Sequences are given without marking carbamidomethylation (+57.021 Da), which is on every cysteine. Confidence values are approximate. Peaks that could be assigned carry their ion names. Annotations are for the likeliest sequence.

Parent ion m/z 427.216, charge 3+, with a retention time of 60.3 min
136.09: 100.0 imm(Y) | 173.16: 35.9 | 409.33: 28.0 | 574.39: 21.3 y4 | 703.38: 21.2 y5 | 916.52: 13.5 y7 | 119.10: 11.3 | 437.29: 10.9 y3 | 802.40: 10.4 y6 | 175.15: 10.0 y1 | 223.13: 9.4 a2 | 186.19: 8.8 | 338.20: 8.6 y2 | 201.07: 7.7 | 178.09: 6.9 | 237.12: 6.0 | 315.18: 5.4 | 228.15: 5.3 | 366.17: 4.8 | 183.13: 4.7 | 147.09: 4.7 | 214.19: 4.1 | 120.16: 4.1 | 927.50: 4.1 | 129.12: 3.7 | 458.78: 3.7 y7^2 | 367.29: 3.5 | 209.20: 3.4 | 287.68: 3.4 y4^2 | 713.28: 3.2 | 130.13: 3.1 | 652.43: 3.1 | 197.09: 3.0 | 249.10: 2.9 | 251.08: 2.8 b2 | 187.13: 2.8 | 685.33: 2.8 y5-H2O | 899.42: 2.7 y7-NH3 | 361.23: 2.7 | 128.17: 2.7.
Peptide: YSLNVEHVYR - 99%
Explained intensity: 56%
Protein match: Uncharacterized protein (AB1Y20_004425, A0AB34IWH0)
Position in protein: 179-188
Species: Prymnesium parvum
Neutral mass: 1278.626 Da

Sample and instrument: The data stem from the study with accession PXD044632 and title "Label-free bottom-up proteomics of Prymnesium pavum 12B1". This one is from Prymnesium parvum. The protease used was trypsin. Spectra from Orbitrap Fusion, fragmentation method HCD. MS2 resolution: low (0.5 m/z tolerance).